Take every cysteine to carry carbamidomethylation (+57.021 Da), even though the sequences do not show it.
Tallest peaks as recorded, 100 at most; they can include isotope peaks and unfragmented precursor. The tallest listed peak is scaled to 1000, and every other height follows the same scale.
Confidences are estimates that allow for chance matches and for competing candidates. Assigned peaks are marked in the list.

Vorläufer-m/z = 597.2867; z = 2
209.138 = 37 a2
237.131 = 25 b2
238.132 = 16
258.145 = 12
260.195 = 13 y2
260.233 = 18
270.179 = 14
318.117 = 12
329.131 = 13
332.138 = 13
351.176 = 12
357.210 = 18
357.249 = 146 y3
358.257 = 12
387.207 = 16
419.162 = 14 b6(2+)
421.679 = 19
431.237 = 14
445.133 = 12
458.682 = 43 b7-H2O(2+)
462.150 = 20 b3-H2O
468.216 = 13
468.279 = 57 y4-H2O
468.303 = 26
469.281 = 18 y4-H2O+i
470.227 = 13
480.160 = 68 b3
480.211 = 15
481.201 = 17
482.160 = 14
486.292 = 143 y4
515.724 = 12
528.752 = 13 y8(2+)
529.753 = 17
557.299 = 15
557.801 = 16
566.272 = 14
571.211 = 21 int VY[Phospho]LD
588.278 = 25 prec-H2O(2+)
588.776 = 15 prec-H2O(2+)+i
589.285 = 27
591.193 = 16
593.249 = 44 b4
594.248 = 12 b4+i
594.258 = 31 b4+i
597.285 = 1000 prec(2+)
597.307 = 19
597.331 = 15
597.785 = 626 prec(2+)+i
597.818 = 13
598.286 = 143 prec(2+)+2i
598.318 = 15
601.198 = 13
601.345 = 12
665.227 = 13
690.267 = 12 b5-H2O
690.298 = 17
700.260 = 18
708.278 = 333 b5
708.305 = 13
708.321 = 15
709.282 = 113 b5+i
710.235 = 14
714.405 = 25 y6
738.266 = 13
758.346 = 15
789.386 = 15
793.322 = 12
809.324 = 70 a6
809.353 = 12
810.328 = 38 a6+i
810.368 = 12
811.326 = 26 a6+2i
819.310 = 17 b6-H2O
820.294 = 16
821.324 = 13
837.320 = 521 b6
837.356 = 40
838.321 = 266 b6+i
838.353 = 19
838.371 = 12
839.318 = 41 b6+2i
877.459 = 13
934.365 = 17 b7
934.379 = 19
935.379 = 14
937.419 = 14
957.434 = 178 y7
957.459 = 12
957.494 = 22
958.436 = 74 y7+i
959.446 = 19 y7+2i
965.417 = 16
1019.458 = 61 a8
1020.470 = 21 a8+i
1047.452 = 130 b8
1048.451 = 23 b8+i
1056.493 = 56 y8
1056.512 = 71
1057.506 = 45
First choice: HVY[Phospho]LDEPIK, 0.99
Calculated mass: 1192.5529 Da; Mass error: +4.9 ppm; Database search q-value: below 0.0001

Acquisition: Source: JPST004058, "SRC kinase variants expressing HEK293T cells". The sample comes from Homo sapiens. Experimental condition: strain: HEK293T; material: cell lysate; extract: TiO2 phosphopeptide enrichment. Protein cleavage by trypsin.